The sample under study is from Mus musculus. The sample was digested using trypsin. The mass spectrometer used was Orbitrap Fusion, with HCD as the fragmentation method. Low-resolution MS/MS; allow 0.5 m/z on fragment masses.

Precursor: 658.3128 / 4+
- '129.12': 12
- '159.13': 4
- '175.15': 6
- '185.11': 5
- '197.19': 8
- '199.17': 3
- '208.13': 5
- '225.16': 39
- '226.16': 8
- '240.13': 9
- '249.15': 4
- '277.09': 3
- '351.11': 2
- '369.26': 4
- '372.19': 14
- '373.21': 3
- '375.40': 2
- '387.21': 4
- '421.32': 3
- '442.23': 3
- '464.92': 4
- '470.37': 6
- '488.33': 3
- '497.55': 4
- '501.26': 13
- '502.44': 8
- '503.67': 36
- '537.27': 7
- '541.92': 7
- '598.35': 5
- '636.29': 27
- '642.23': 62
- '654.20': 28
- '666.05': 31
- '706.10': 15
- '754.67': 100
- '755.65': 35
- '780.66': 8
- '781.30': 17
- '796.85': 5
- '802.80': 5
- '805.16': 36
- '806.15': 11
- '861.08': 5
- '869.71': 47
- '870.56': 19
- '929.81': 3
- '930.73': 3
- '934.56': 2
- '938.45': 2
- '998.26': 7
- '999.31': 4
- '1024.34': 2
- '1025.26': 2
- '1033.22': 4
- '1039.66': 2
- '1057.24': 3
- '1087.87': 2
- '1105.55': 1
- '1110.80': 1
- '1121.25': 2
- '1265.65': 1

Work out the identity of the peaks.
y1 +R (175.15); y3 +VF (421.32); y9²⁺ (541.92); y10²⁺ +L (598.35); y11²⁺ +S (642.23); y12²⁺ +Q (706.10); y13²⁺ +P (754.67); y13³⁺ (503.67); y14²⁺ +T (805.16); y15²⁺ +E (869.71); y17²⁺ +EK (998.26); b2 +SH (225.16); b3 +F (372.19); b4 +E (501.26); b5 +C(+31.99) (636.29); b16²⁺ (934.56); a2 (197.19); y17³⁺ or b11-H2O²⁺ (666.05); precursor-H2O⁴⁺ (654.20); b3 iso1 (373.21)

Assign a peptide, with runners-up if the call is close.
SHFEC(+31.99)EKETPQSLAFTRGEVFR
ID confidence: 0.90

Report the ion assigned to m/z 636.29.
For m/z 636.29, the assignment is b5: the first 5 residues (SHFEC), charge 1+.

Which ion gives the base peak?
Ion: y13²⁺. m/z: 754.67. Corresponds to the last 13 residues (PQSLAFTRGEVFR), charge 2+.

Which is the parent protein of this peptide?
Tight junction protein 2 (Tjp2, Q9Z0U1), residues 591 to 612.